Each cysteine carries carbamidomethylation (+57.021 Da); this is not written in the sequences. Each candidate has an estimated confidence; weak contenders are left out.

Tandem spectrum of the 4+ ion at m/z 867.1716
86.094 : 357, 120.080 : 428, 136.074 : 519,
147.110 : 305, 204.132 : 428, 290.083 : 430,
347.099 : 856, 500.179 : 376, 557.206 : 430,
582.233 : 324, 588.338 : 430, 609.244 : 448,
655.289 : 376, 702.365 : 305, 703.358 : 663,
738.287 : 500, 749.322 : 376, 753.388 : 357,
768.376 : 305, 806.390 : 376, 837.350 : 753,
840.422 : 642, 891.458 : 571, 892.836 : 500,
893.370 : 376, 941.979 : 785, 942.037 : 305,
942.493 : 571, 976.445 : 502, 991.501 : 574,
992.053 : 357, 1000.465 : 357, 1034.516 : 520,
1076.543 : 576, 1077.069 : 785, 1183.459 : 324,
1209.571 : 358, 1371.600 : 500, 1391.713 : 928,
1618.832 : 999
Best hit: EVCEGYVYNSIGIVTYLNPFIGHHN(deam)GDIVGK
Assignment confidence: almost certain
Runners-up: none
Chemical formula: C157H233N39O48S; Theoretical neutral mass: 3464.6711 Da; Precursor mass error: -4.0 ppm; Matched intensity: 62%; Cleavages seen: 16 of 30; Species: Escherichia coli; Order taken from the database: E1-Y6, Y8-I11, P19-I21, G22-H23, G26-V29
Peak annotations:
| m/z | ion |
|---|---|
| 1618.832 | y15 |
| 1391.713 | y13 |
| 941.979 | y17(2+) |
| 837.350 | b7 |
| 703.358 | y7 |
| 840.422 | y8 |
| 1076.543 | y20(2+) |
| 991.501 | y18(2+) |
| 891.458 | y16(2+) |
| 1034.516 | y10 |
| 136.074 | Imm-Y |
| 738.287 | b6 |
| 1371.600 | b12 |
| 290.083 | CE internal |
| 557.206 | b5-H2O |
| 588.338 | y6 |
| 120.080 | Imm-F |
| 204.132 | y2 |
| 500.179 | b4-H2O |
| 86.094 | Imm-L/I |
| 753.388 | y14(2+) |
| 1183.459 | b10-H2O |
| 147.110 | y1 |

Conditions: This one is from Escherichia coli. Experimental condition: extract: phosphopeptide enrichment. The digest was prepared with trypsin. Note that the instrument was TripleTOF 5600.